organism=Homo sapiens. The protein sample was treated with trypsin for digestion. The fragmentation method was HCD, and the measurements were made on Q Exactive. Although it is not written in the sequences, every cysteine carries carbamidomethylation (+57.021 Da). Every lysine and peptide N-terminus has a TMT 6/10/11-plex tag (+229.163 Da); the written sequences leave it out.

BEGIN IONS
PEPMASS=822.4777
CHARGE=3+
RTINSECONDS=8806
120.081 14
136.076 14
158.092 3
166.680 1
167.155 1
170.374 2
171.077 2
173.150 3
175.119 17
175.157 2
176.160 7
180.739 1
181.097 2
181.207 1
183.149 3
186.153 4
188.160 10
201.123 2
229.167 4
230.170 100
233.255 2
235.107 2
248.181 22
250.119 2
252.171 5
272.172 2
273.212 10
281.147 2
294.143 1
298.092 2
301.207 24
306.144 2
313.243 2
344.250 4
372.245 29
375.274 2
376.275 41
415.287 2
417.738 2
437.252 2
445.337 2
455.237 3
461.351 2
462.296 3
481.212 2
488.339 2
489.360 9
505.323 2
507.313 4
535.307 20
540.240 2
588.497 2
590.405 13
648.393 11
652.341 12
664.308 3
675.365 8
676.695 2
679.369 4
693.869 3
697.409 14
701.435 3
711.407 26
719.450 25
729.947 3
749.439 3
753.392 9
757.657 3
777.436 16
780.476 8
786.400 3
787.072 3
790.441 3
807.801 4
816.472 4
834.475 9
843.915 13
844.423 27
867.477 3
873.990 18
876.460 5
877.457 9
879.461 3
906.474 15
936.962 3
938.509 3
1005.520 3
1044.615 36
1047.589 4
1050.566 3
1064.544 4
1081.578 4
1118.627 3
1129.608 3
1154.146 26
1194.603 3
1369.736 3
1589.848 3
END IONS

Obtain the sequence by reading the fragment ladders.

The precursor, m/z 822.4777 with charge state 3+, has neutral mass 2464.411 Da.

y fragments, read from the C-terminus, starting with one water and one proton (19.018):
y1 376.275: +357.257 = K(+229.16)
y2 489.360: +113.085 = L/I
y3 590.405: +101.045 = T
y4 719.450: +129.045 = E
y5 834.475: +115.025 = D
y7 1044.615: +210.140 = a gap that fits L/I + P (order open)
From the final y ion to the whole peptide (MH+): 1420.80 = a gap of unknown composition

b series read N-terminus first; origin at a proton (1.007):
b1 301.207: +300.200 = A with the terminal +229.16
b2 372.245: +71.038 = A
b3 535.307: +163.062 = Y
b4 648.393: +113.086 = L/I
b5 777.436: +129.043 = tentatively E
b6 906.474: +129.038 = E
b8 1064.544: +158.070 = a gap that fits A + S, or G + T (order open)

b 1064.544 plus y 1044.615 differs from the neutral mass plus two protons by 357.27 = K(+229.16)

What the steps support is AAYL[gap 129.043]E[gap 158.070]K[gap 210.140]DETLK; they leave the rest open. Leu and Ile weigh the same, so both are written L.

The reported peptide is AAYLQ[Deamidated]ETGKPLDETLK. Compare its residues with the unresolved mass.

129.043 Da is Q[Deamidated], whose residues add up to 129.043.
158.070 Da is TG, whose residues add up to 158.069.
210.140 Da is PL, whose residues add up to 210.137.
The peptide's calculated mass is 2464.403 Da.

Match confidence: very high
Interpreted peaks: 376.28 y_1, 489.36 y_2, 590.41 y_3, 719.45 y_4, 834.48 y_5, 417.74 y_5^2, 1044.62 y_7, 701.44 y_8^2, 729.95 y_9^2, 780.48 y_10^2, 1047.59 y_14^2, 301.21 b_1, 372.25 b_2, 535.31 b_3, 648.39 b_4, 777.44 b_5, 906.47 b_6, 1064.54 b_8, 711.41 b_9^2, 816.47 b_11^2, 873.99 b_12^2, 938.51 b_13^2, 273.21 a_1, 344.25 a_2, 507.31 a_3, 749.44 a_5, 235.11 int AY, 415.29 int GK, 136.08 Y immonium, 230.17 tag ion